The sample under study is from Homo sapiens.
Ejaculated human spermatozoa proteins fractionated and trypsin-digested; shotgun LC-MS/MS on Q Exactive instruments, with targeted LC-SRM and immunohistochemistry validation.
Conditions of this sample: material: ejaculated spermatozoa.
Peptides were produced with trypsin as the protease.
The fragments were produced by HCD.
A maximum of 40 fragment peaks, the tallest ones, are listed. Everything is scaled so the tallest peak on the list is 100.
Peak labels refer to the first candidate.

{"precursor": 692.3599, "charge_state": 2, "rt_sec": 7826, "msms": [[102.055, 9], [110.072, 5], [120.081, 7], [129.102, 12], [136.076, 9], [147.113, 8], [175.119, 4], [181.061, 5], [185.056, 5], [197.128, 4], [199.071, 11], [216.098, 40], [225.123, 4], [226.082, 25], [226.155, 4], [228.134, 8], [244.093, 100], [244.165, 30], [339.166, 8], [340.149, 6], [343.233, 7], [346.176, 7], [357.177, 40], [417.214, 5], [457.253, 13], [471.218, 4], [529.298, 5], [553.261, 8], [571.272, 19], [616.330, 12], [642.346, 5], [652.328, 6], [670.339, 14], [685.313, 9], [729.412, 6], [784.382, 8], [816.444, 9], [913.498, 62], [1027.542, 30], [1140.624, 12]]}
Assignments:
147.113 → y1
244.165 → y2
343.233 → y3
529.298 → y5
616.330 → y6
729.412 → y7
816.444 → y8
913.498 → y9
457.253 → y9++
1027.542 → y10
1140.624 → y11
244.093 → b2
357.177 → b3
471.218 → b4
129.102 → y1-H2O
226.155 → y2-H2O
226.082 → b2-H2O
339.166 → b3-H2O
340.149 → b3-NH3
216.098 → a2
197.128 → int. VP
228.134 → int. IN
571.272 → int. PSLSAD
102.055 → E immonium
Likeliest peptide: NEINPSLSADVPK
Conf.: 99%
Modified residues: none | Matched intensity: 81% | Taxon: Homo sapiens | Measured neutral mass: 1382.705 Da | Stretches of unproven order: N1-E2, A9-D10